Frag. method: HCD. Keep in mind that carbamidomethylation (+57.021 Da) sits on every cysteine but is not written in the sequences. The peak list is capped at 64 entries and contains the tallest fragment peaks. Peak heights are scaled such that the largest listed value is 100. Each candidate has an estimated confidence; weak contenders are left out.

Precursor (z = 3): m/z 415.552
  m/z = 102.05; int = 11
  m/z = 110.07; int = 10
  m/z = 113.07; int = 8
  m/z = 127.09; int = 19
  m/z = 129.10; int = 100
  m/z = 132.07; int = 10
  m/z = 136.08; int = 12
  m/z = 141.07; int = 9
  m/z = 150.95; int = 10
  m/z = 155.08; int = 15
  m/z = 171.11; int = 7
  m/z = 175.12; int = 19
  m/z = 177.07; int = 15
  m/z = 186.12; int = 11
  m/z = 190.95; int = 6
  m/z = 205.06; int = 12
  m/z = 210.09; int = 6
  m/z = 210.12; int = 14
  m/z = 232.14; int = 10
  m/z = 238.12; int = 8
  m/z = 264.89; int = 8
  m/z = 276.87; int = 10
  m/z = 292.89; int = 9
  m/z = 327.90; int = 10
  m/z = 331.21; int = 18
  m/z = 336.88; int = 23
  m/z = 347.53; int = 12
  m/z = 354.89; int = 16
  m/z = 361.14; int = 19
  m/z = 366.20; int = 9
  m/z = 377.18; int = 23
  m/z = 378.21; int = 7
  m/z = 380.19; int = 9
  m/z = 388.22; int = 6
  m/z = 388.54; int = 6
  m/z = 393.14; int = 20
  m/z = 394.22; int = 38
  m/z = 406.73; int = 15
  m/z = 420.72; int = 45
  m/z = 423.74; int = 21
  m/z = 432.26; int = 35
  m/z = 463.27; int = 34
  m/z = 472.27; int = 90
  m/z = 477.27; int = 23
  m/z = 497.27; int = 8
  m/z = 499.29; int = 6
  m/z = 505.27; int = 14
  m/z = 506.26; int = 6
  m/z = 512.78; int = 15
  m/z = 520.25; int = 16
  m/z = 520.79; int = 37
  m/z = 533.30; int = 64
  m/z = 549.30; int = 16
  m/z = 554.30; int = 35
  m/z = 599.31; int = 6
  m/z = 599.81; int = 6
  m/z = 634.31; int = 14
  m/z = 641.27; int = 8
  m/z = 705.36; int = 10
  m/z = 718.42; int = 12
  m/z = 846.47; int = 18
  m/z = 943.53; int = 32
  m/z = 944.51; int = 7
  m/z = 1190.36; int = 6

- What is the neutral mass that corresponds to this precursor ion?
  1243.634 Da; that is (m/z − 1.00728) times 3.

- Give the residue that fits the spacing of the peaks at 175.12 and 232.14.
  For a gap of 57.02, the match is glycine (G), with residue mass 57.02.

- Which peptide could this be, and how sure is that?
  #1 M[Oxidation]GPPGAGKTTVGR, probability 0.99

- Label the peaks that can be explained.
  {"y1 +R": 175.12, "y2 +G": 232.14, "y3 +V": 331.21, "y4 +T": 432.26, "y5 +T": 533.30, "y7 +GK": 718.42, "y9 +GA": 846.47, "y9++": 423.74, "y10 +P": 943.53, "y10++": 472.27, "y11++ +P": 520.79, "y11+++": 347.53, "y12++ +G": 549.30, "b2 +M[Oxidation]G": 205.06, "y10-H2O++": 463.27, "b2-CH4SO": 141.07, "b3-CH4SO": 238.12, "b7-CH4SO": 520.25, "a2": 177.07, "prec-CH4SO+++": 394.22, "internal PPGAG": 380.19, "internal GKTT": 388.22}